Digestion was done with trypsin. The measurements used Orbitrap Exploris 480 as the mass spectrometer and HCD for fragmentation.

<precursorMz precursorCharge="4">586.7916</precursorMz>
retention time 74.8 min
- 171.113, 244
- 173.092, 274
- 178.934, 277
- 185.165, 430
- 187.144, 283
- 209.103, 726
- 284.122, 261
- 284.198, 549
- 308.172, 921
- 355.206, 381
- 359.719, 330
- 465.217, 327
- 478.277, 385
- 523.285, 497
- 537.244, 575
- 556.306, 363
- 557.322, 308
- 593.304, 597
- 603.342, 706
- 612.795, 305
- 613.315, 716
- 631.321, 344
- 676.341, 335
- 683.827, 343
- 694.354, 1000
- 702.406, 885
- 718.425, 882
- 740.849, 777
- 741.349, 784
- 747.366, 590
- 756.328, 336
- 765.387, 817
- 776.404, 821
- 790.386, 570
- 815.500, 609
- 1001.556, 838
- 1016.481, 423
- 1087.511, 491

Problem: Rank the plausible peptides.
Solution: AHVVADTAVNAAHAAQDAFEHAK (99%)

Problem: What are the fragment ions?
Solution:
internal VA: 171.113
internal TA: 173.092
b2: 209.103
b3: 308.172
y3: 355.206
b5: 478.277
b6: 593.304
y11 2+: 612.795
y5-H2O: 613.315
y5: 631.321
b7-H2O: 676.341
y13 2+: 683.827
b7: 694.354
y14 2+: 740.849
y14 2+ M+1: 741.349
b8: 765.387
y15 2+: 790.386
y9: 1016.481
y10: 1087.511

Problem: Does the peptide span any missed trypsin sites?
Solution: No missed cleavages.

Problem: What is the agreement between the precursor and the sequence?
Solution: The error is +0.7 ppm, given a calculated m/z of 586.7912.

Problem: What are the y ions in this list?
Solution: y3, y5, y9, y10, y11, y13, y14 and y15.

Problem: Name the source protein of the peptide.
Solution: LEA5 (RvY_18026-1, A0A1D1W653, Ramazzottius varieornatus), residues 430 to 452.